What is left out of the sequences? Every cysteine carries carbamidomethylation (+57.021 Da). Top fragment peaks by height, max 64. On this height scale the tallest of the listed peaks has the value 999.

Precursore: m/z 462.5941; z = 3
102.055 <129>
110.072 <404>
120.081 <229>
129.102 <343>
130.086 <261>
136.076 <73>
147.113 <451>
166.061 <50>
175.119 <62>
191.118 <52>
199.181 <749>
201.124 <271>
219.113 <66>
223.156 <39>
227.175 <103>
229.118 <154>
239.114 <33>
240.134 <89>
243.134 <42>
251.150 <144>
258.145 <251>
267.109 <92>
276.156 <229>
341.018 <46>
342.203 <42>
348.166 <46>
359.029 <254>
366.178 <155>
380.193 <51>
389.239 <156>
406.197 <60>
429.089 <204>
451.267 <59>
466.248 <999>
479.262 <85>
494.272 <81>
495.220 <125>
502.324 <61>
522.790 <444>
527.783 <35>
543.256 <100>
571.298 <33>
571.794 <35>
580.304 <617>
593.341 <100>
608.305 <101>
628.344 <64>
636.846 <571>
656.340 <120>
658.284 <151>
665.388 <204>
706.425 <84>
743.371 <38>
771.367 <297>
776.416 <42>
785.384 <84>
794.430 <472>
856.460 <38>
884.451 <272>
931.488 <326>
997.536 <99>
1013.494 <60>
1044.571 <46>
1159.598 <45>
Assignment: IIDIHEYLLEK
ID confidence: near certain
Could also be: nothing close
Mods: none; Precursor error: +0.2 ppm; Intensity explained: 79%; Backbone bonds with an ion: 10 of 10; From protein: DUF3683 domain-containing protein (glpCD, Q0KEI0); Position in protein: 1164-1174; Observed mass: 1384.760 Da; Order not fixed by the main ion series: none
Assigned peaks: 102.055 E immonium | 110.072 H immonium | 129.102 y(1)-H2O | 130.086 y(1)-NH3 | 136.076 Y immonium | 147.113 y(1) | 199.181 a(2) | 201.124 internal-ID-CO | 223.156 internal-IH-CO | 227.175 b(2) | 229.118 internal-ID | 239.114 internal-HE-CO | 243.134 internal-LE | 251.150 internal-IH | 258.145 y(2)-H2O | 267.109 internal-HE | 276.156 y(2) | 342.203 b(3) | 366.178 internal-DIH | 380.193 internal-IHE | 389.239 y(3) | 406.197 internal-EYL | 466.248 y(7)++ | 479.262 internal-IDIH | 495.220 internal-DIHE | 502.324 y(4) | 522.790 y(8)++ | 543.256 internal-IHEY | 571.298 y(9)-H2O++ | 571.794 y(9)-NH3++ | 580.304 y(9)++ | 636.846 y(10)++ | 665.388 y(5) | 776.416 y(6)-H2O | 794.430 y(6) | 856.460 a(7) | 884.451 b(7) | 931.488 y(7) | 997.536 b(8) | 1044.571 y(8) | 1159.598 y(9)

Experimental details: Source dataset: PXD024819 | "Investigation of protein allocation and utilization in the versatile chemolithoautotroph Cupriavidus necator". The material is from Cupriavidus necator H16. Digest: trypsin. How were the spectra acquired? On Q Exactive HF, using HCD.